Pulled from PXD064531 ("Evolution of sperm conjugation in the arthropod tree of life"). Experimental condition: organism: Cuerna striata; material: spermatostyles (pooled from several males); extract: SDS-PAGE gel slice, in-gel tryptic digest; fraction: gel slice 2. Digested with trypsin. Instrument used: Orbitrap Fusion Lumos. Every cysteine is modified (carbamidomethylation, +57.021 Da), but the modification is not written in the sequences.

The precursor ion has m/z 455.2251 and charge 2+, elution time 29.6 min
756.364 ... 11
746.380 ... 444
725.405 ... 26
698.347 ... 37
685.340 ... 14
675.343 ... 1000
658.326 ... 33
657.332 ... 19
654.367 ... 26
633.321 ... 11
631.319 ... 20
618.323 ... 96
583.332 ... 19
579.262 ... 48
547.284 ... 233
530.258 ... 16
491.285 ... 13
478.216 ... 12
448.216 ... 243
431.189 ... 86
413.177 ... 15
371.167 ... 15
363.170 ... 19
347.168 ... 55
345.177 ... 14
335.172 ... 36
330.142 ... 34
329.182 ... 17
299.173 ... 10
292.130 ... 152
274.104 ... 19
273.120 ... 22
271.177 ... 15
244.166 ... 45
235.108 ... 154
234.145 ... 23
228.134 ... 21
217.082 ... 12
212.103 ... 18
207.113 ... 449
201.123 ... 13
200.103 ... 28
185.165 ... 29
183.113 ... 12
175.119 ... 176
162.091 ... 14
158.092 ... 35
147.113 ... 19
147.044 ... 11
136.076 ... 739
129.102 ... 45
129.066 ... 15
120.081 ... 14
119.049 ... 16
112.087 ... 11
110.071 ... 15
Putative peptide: YAGAVTGDR [0.99]
Mods: none; Calculated monoisotopic mass: 908.4352 Da; Intensity explained: 88%; Bonds covered: 7 of 8; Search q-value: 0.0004; Residues whose order the peaks leave open: G7-D8
Peak labels:
112.087	Imm-R-NH3
129.066	internal-AG
136.076	Imm-Y
158.092	y1-NH3
175.119	y1
183.113	internal-VT-H2O
200.103	internal-AGA
201.123	internal-VT
207.113	a2
228.134	internal-GAV
235.108	b2
273.120	y2-NH3
274.104	internal-TGD
292.130	b3
299.173	internal-AGAV
329.182	internal-GAVT
330.142	y3-NH3
335.172	a4
347.168	y3
363.170	b4
431.189	y4-NH3
448.216	y4
530.258	y5-NH3
547.284	y5
618.323	y6
657.332	y7-H2O
675.343	y7
746.380	y8